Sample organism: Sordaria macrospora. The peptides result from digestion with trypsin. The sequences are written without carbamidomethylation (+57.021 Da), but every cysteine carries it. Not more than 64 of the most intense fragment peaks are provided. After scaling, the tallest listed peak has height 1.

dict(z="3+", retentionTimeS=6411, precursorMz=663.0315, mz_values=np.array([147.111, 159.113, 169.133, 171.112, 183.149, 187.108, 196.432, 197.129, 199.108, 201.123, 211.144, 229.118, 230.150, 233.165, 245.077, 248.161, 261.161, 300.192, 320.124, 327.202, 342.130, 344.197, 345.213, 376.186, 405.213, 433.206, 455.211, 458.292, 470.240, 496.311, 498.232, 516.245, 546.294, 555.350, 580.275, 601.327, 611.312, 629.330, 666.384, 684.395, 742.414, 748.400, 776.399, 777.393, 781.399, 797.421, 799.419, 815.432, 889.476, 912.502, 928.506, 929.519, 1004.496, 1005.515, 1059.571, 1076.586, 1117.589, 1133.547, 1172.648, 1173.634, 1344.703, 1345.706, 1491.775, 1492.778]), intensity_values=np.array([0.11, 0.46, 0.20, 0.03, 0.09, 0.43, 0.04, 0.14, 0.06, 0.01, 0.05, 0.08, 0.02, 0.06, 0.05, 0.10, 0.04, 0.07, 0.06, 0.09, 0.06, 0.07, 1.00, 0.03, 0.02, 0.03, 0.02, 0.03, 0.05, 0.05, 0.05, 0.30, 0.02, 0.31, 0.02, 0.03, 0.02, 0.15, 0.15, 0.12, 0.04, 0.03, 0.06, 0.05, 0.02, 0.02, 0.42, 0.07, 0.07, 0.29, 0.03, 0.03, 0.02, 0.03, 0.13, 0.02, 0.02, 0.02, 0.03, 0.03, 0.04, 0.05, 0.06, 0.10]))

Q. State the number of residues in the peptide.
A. Its length is 18 residues.

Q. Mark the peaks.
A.
y1 +K: 147.111
y2 +T: 248.161
y3 +P: 345.213
y4 +I: 458.292
y5 +P: 555.350
y6 +E: 684.395
y7 +D: 799.419
y8 +L: 912.502
y9 +F: 1059.571
y10 +L: 1172.648
y12 +GD: 1344.703
y13 +F: 1491.775
b2 +SV: 187.108
b3 +L: 300.192
b5 +PV: 496.311
b8 +FGD: 815.432
b9 +L: 928.506
y2-H2O: 230.150
y3-H2O: 327.202
y6-H2O: 666.384
y7-H2O: 781.399
b8-H2O: 797.421
a2: 159.113
int. PV-CO: 169.133
int. PT-CO: 171.112
int. LP-CO: 183.149
int. PV: 197.129
int. PT: 199.108
int. DL-CO: 201.123
int. LP: 211.144
int. DL: 229.118
int. LF-CO: 233.165
int. DE: 245.077
int. LF: 261.161
int. FGD: 320.124
int. DEP: 342.130
int. PVF: 344.197
int. DLF: 376.186
int. FGDL: 433.206
int. LDEP: 455.211
int. PVFGD: 516.245
int. PVFGDL: 629.330
y12 isotope: 1345.706
y13 isotope: 1492.778

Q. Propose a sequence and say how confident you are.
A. SVLPVFGDLFLDEPIPTK
Probability: 0.99

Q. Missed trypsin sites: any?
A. The peptide contains none.

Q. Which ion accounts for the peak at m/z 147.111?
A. At m/z 147.111 the ion is y1, which denotes the last residue (K), charge 1+.